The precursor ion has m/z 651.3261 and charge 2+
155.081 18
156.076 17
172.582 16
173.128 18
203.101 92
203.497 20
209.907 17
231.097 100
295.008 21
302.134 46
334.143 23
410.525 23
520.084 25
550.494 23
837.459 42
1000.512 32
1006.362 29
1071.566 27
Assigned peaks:
837.459: y7
1000.512: y8 +Y
231.097: b2 +TE
302.134: b3 +A
203.101: a2
Best candidate: TEAYFADLIMK
ID confidence: 80%
Close rivals: none close
Precursor neutral mass: 1300.638 Da

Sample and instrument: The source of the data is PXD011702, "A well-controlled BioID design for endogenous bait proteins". Biological source: Homo sapiens. Conditions of this sample: strain: HCT116; material: cells; treatment: doxorubicin and biotin; dose: doxorubicin 1 µM; biotin 50 µM; time: 24 h; medium: McCoy's 5A with dialyzed FBS; extract: streptavidin enrichment of biotinylated proteins. Enzyme used for proteolysis: trypsin. The measurements were made on Q Exactive. The software merged each recognised isotope cluster into one peak at charge 1.